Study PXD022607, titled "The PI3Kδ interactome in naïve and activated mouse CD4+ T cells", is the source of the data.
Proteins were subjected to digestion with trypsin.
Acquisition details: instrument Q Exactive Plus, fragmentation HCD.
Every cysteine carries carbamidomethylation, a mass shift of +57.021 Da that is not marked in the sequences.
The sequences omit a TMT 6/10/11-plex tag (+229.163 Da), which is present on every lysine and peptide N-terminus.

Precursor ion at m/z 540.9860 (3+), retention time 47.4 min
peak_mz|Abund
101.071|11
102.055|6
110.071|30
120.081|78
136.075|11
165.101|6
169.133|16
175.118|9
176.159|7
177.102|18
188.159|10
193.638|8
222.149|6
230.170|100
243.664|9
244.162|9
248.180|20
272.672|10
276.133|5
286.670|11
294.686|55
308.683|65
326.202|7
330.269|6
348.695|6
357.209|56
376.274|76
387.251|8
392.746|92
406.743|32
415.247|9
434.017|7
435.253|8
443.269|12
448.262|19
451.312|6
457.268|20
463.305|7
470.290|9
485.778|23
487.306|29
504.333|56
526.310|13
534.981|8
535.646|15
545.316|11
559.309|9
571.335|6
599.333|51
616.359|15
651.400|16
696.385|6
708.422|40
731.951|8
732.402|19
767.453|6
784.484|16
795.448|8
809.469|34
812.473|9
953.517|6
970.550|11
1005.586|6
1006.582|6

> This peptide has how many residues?
Its length is 10 residues.

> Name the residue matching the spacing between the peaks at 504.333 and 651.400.
The gap equals 147.067 and corresponds to phenylalanine (F), which has a residue mass of 147.068.

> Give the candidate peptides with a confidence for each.
RTEPVTGFQK (almost certain, 99%)

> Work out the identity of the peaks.
immonium Q at 101.071, immonium E at 102.055, immonium F at 120.081, b1++ at 193.638, whole tag at 230.170, b2++ at 244.162, int. FQ at 276.133, b3++ at 308.683, y3++ at 326.202, b4-NH3++ at 348.695, b4++ at 357.209, y1 at 376.274, b5++ at 406.743, b6-H2O++ at 448.262, b6++ at 457.268, b2-NH3 at 470.290, b7++ at 485.778, y2-NH3 at 487.306, y2 at 504.333, p-H2O+++ at 534.981, b8++ at 559.309, b3-NH3 at 599.333, b3 at 616.359, y3 at 651.400, b4-NH3 at 696.385, y4 at 708.422, a5 at 784.484, b5-NH3 at 795.448, y5 at 809.469, b5 at 812.473, b7-NH3 at 953.517, b7 at 970.550, y7 at 1005.586, y7 isotope at 1006.582

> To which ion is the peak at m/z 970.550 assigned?
m/z 970.550, ion b7, the first 7 residues (RTEPVTG), charge 1+.

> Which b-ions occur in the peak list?
b1, b2, b3, b4, b5, b6, b7 and b8.

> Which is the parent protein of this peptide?
Lipoamide acyltransferase component of branched-chain alpha-keto acid dehydrogenase complex, mitochondrial (Dbt, P53395), residues 252 to 261.